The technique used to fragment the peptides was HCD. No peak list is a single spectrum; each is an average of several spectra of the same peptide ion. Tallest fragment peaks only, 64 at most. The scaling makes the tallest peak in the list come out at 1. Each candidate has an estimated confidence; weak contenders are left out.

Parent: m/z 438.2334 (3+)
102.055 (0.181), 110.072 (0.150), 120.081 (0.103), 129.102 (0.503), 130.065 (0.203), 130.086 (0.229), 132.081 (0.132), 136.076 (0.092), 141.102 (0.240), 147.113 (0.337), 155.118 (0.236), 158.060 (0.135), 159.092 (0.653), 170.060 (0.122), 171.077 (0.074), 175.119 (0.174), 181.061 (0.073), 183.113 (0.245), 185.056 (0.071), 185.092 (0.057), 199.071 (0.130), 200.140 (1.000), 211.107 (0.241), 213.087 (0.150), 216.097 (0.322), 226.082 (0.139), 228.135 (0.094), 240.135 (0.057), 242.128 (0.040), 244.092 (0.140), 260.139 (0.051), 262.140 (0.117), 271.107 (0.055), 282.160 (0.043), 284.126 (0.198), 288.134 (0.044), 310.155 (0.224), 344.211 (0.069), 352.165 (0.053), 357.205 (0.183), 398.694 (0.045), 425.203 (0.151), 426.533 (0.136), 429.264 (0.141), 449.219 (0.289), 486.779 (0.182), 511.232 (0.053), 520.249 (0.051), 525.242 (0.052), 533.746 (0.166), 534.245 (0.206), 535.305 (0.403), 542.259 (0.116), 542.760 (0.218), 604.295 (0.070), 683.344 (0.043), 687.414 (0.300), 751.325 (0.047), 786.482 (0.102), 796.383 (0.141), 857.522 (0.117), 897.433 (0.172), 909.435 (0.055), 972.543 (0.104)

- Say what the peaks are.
  y10++ 535.305
a2 216.097
y6 687.414
internal-PDA 284.126
y10+++ 357.205
y9++ 486.779
imm(E) 102.055
y1 175.119
y8++ 429.264
b2 244.092
b2-H2O 226.082
y8 857.522
y9 972.543
y7 786.482
y6++ 344.211

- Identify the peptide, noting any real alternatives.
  {"NEPDAVAEKLAR": "very strong, 99%"}